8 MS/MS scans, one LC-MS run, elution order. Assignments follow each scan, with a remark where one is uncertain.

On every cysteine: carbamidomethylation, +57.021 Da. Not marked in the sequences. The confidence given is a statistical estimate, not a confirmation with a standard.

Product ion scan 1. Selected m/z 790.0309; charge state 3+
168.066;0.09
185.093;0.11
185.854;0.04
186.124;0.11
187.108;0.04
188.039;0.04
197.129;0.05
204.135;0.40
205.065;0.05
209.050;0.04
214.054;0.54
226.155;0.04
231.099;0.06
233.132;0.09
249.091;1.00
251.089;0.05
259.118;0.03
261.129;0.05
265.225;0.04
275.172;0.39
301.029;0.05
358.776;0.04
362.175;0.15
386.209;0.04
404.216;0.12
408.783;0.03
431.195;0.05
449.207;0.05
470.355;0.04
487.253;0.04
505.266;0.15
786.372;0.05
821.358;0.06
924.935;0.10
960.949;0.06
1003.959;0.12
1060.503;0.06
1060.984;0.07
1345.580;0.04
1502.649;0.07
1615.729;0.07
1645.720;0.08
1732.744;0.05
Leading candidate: TM[Oxidation]ISAGGYAD[Dehydrated]TRPVESNDTEAGK
Match probability: 25%
Lower-ranked matches: TM[Oxidation]ISAGGYADTRPVE[Dehydrated]SNDTEAGK [5%]
Marked peaks, taking the likeliest candidate: 249.091 b2, 204.135 y2, 275.172 y3, 505.266 y5, 362.175 b3, 1003.959 y20(2+), 404.216 y4, 185.093 b2-64, 186.124 y2-18, 924.935 y18(2+), 233.132 internal M[Oxidation]I-28, 1060.503 y21(2+), 821.358 y8, 231.099 internal TE, 197.129 internal PV, 449.207 b4, 261.129 internal M[Oxidation]I, 431.195 b4-18, 786.372 y15(2+), 386.209 y4-18, 187.108 y2-17, 487.253 y5-18

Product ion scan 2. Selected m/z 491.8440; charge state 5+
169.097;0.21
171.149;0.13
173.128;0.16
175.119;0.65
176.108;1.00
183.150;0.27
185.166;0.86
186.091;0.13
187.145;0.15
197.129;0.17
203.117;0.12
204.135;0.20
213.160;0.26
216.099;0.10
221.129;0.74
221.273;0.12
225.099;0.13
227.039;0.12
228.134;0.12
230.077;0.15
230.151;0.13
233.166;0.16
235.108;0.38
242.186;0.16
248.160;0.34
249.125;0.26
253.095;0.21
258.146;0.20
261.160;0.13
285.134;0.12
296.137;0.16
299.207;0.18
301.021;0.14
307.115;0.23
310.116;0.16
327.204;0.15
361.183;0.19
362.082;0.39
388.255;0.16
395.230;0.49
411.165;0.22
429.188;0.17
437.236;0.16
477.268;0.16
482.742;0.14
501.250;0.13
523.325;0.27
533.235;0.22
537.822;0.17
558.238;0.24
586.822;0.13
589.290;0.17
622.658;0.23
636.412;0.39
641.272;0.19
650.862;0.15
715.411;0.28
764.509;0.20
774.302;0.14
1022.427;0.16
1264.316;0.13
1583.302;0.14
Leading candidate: FTTGHDFTDNQDFYKLKFTK at M+2
Match probability: 90%
Bond coverage: 8 of 19
Order not fixed by the main ion series: F1-T2, T3-D9, N10-D12, F13-Y14, T19-K20
Marked peaks: 221.129 a2, 395.230 y3, 636.412 y5, 248.160 y2, 523.325 y4, 249.125 b2, 411.165 internal TGHD, 764.509 y6, 641.272 b6-18, 537.822 y8(2+), 296.137 internal TGH, 1022.427 b9, 310.116 internal GHD, 650.862 y10-17(2+), 586.822 y9-17(2+), 230.151 y2-18

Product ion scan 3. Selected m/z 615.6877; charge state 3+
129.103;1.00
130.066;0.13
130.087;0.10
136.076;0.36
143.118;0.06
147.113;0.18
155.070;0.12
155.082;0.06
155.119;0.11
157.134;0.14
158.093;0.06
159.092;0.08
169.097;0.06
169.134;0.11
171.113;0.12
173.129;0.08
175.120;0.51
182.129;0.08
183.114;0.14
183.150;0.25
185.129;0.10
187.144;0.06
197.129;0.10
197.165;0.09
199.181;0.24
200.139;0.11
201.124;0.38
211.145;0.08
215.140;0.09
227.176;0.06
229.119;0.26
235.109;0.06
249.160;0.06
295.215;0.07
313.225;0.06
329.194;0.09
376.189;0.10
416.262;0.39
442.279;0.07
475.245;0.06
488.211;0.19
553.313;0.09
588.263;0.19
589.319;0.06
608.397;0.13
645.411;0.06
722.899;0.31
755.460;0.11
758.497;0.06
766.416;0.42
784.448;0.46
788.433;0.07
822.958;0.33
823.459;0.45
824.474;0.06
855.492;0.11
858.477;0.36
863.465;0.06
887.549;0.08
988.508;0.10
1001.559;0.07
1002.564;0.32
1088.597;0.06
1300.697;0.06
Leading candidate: KAISPLEAAIRYDLQR at M+1
Match probability: 99%
Bond coverage: 8 of 15
Order not fixed by the main ion series: L6-E7, A8-D13, L14-Q15
Marked peaks: 175.120 y1, 823.459 y14(2+)+i, 766.416 y13(2+), 416.262 y3, 858.477 y15(2+), 136.076 imm(Y), 822.958 y14(2+), 722.899 y12(2+), 183.114 b2-17, 200.139 b2, 553.313 y9(2+), 182.129 b2-18, 295.215 b3-18, 158.093 y1-17, 249.160 b5(2+), 313.225 b3, 1088.597 y9-17

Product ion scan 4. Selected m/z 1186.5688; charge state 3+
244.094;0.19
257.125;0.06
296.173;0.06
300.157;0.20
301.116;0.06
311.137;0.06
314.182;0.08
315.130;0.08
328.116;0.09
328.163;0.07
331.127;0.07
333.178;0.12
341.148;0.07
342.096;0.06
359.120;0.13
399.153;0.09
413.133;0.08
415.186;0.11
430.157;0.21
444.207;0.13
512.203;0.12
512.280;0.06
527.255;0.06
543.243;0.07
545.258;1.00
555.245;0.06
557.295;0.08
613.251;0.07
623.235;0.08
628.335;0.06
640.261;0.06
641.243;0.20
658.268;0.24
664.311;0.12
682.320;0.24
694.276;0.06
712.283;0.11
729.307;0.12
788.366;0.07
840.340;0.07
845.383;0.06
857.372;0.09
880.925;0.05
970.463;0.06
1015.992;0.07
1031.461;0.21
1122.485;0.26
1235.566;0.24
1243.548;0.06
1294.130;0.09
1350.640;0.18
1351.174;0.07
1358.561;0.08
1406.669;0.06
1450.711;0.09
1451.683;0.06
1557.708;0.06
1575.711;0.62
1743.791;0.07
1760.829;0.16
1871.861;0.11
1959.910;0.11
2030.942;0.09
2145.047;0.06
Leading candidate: DLADNEAQINSELLAAQGKPQDIGGYYHPDDAK at M+1
Match probability: 65%
Lower-ranked matches: DLADNEAQIN[Deamidated]SELLAAQGKPQDIGGYYHPDDAK [30%]
Marked peaks, taking the likeliest candidate: 545.258 y5, 1575.711 y14, 1122.485 y10, 1235.566 y11, 658.268 b6, 682.320 y6, 430.157 internal ADNE, 300.157 b3, 641.243 b6-17, 244.094 internal NE, 1350.640 y25(2+), 1760.829 y16, 444.207 internal INSE, 359.120 internal DNE, 333.178 y3, 729.307 b7, 512.203 b5-17, 664.311 y6-18, 415.186 b4, 1871.861 y17-17, 1959.910 y18, 712.283 b7-17, 1294.130 y24(2+), 857.372 b8, 2030.942 y19, 399.153 internal PDDA, 328.116 internal PDD, 314.182 internal QGK, 315.130 internal NEA, 1015.992 y19(2+), 341.148 internal PQD, 840.340 b8-17, 328.163 internal AAQG, 331.127 internal NSE, 1743.791 y16-17, 788.366 y14(2+), 527.255 y5-18, 301.116 internal ADN, 845.383 y7, 1557.708 y14-18, 257.125 internal AQG, 640.261 b6-18, 970.463 b9, 880.925 y16(2+)

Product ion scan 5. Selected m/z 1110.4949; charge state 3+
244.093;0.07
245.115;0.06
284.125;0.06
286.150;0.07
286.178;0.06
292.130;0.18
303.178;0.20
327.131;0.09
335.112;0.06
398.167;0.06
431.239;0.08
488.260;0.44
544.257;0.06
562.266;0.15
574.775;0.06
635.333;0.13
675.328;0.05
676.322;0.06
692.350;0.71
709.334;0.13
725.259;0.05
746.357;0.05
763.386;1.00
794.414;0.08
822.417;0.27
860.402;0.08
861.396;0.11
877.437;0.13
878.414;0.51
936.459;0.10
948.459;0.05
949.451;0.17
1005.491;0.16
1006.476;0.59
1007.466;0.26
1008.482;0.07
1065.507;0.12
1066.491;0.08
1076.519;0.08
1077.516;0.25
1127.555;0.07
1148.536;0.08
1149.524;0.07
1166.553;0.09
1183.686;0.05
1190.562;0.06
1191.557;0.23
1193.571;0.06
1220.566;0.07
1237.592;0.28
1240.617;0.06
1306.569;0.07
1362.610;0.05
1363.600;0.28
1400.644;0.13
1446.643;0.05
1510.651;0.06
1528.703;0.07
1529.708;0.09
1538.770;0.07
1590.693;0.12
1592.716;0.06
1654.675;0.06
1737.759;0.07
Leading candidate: KGNFDFINETAYQFGSM[Oxidation]GDNAGAN[Deamidated]AGFGQQR
Match probability: 95%
Bond coverage: 24 of 30
Order not fixed by the main ion series: K1-D5, G15-S16, Q30-R31
Marked peaks: 763.386 y7, 692.350 y6, 1006.476 y10, 878.414 y8, 488.260 y4, 1363.600 y14, 1237.592 b11, 822.417 b7, 1077.516 y11, 1191.557 y12, 303.178 y2, 292.130 internal YQ, 949.451 y9, 562.266 b5, 1400.644 b12, 709.334 b6, 635.333 y5, 1590.693 y17-64, 1065.507 b9, 861.396 y8-17, 936.459 b8, 1166.553 b10, 1529.708 b13+i, 1148.536 b10-18, 431.239 y3, 1306.569 y13, 1220.566 b11-17, 244.093 internal NE, 1149.524 b10-17, 286.150 y2-17, 1528.703 b13, 1737.759 y18-64, 1654.675 y17, 1510.651 y15, 574.775 b10-18(2+), 544.257 b5-18, 675.328 y6-17, 746.357 y7-17, 1446.643 y15-64

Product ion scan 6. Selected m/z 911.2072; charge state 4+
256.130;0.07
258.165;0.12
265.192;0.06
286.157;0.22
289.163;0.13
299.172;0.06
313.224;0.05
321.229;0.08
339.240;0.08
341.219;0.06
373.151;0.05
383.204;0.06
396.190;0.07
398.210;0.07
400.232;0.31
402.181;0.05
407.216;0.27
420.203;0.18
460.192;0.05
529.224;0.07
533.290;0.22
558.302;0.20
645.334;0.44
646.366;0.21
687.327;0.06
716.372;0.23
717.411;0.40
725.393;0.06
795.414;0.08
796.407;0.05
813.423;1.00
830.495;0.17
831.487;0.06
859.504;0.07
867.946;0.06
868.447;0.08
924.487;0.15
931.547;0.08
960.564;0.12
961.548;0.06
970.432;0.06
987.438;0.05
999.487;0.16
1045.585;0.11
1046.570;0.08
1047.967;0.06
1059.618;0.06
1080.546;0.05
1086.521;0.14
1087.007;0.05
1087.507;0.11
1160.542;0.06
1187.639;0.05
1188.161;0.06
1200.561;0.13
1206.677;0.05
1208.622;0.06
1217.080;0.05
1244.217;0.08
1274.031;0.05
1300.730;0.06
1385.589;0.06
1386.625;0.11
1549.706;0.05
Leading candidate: ALGVTM[Oxidation]QLPTDDRHNYSQEFLYNTLAILMGGR at M+1
Match probability: 85%
Bond coverage: 12 of 31
Order not fixed by the main ion series: A1-V4, T5-E19, G30-R32
Marked peaks: 813.423 b8-17, 717.411 y7, 533.290 y5, 646.366 y6, 420.203 y4, 830.495 y8, 289.163 y3, 1087.507 b19(2+)+i, 1045.585 y10, 931.547 y9, 341.219 b4, 1160.542 b20(2+), 1087.007 b19(2+), 313.224 a4, 1217.080 b21(2+)

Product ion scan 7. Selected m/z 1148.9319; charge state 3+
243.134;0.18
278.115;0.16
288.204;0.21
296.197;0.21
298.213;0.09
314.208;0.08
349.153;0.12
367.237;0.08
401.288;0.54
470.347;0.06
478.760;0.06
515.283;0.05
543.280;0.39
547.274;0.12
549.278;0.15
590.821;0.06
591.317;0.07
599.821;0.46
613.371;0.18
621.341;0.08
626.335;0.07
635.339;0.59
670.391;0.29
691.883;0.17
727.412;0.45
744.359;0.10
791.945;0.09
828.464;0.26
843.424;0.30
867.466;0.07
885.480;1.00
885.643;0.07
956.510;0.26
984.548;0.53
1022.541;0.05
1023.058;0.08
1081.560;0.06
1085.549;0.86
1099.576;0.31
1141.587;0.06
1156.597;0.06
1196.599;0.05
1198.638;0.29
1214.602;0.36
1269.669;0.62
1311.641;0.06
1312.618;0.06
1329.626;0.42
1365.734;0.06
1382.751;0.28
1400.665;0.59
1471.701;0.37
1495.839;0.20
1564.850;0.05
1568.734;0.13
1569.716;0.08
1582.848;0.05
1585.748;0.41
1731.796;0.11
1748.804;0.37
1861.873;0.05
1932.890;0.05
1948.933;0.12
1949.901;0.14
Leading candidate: KGLSENDVLELALLSLYNAADDDVGTGGPDLIR at M+1
Match probability: 99%
Bond coverage: 25 of 32
Order not fixed by the main ion series: K1-E5, N6-D7, P29-D30, I32-R33
Marked peaks: 885.480 y9, 1085.549 b10, 1269.669 b12, 1400.665 y14, 635.339 b12(2+), 401.288 y3, 984.548 y10, 599.821 b11(2+), 727.412 y7, 1329.626 y13, 1585.748 y16, 543.280 b10(2+), 1471.701 y15, 1748.804 y17, 1214.602 y12, 1099.576 y11, 843.424 b8, 670.391 y6, 1198.638 b11, 1382.751 b13, 956.510 b9, 828.464 y8, 296.197 internal LLS-18, 288.204 y2, 1495.839 b14, 613.371 y5, 243.134 internal LE, 691.883 b13(2+), 278.115 internal YN, 1568.734 y16-17, 349.153 internal YNA, 1948.933 y19, 1731.796 y17-17, 744.359 b7, 791.945 b15(2+), 298.213 internal LAL, 314.208 internal LLS, 867.466 y9-18, 591.317 b11-17(2+), 626.335 b12-18(2+), 478.760 b9(2+), 590.821 b11-18(2+), 1312.618 y13-17, 1365.734 b13-17, 1081.560 y11-18, 1582.848 b15, 1861.873 y18, 1022.541 b19(2+), 1196.599 y12-18, 1564.850 b15-18, 515.283 b5

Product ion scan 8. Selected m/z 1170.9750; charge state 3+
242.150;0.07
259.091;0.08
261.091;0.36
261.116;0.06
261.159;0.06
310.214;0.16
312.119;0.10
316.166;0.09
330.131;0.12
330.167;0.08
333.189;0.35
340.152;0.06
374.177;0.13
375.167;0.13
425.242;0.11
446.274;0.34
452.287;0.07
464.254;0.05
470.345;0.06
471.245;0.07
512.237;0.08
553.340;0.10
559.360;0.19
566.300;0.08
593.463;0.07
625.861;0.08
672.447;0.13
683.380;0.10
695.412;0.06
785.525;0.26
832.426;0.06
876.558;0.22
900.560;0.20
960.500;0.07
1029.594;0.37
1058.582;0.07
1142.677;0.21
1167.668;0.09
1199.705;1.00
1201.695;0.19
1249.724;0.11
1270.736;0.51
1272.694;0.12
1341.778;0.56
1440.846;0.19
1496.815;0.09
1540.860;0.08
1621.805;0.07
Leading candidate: EMLPLVDKPLIQYTVEEAVAAGIEDIIIITGR at M+1
Match probability: 70%
Lower-ranked matches: EMLPLVDKPLIQ[Deamidated]YTVEEAVAAGIEDIIIITGR [30%]
Marked peaks, taking the likeliest candidate: 1199.705 y11, 1341.778 y13, 1270.736 y12, 1029.594 y9, 261.091 b2, 333.189 y3, 446.274 y4, 785.525 y7, 1142.677 y10, 900.560 y8, 559.360 y5, 1440.846 y14, 310.214 internal PLV, 374.177 b3, 672.447 y6, 330.131 internal EEA, 425.242 internal PLVD, 1249.724 b11, 312.119 internal EEA-18, 683.380 b6, 553.340 internal PLVDK, 316.166 y3-17, 1540.860 b13, 566.300 b5-18, 330.167 internal TVE, 259.091 internal EE, 1058.582 y20-17(2+), 242.150 internal IQ, 452.287 internal PLIQ, 471.245 internal IEDI

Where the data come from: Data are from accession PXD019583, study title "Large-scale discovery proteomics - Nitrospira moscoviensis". In terms of species, the sample is from Nitrospira moscoviensis. The sample: strain: M-1; genome: NZ_CP011801.1; material: cells; medium: NOB mineral salts medium with nitrite; setting: membrane bioreactor, steady state; extract: membrane protein fraction (DDM solubilised). Proteins were proteolysed with trypsin. Spectrometer: Q Exactive.